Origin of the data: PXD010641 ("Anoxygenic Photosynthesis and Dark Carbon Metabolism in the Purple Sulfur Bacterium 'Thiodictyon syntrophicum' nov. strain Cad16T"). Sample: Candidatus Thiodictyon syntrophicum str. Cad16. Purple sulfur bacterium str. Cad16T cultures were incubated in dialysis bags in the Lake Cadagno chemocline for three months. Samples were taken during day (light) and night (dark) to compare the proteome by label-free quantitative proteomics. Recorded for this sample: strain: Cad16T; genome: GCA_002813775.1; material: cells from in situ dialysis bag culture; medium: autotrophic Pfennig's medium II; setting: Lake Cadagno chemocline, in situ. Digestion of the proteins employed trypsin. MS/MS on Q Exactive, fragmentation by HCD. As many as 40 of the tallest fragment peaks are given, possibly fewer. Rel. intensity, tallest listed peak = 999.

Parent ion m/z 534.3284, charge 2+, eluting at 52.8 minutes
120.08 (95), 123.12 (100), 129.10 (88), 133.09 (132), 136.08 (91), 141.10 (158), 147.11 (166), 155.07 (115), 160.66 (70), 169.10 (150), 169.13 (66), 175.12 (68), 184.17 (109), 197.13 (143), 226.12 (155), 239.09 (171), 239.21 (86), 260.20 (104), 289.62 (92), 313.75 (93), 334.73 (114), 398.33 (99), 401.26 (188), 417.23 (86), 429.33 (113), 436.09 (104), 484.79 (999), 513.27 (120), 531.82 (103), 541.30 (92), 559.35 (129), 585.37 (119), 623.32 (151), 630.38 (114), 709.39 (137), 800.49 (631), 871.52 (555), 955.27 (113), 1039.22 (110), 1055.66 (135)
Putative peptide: VPAGLAEAVIK
Conf.: 0.99
Formula: C49H86N12O14; Mass error: +3.4 ppm; Explained intensity: 56%; Bonds covered: 8 of 10; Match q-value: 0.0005; Protein: Uncharacterized protein (THSYN_15405, A0A2K8U9B9); Residues: 1325-1335; Observed mass: 1066.642 Da
Peak identities:
  129.10 y1-H2O+
  141.10 int(PA-CO)
  147.11 y1+
  169.10 int(PA)
  169.13 a2+
  197.13 b2+
  226.12 int(PAG)
  260.20 y2+
  484.79 y10++
  559.35 y5+
  630.38 y6+
  709.39 b8+
  800.49 y8+
  871.52 y9+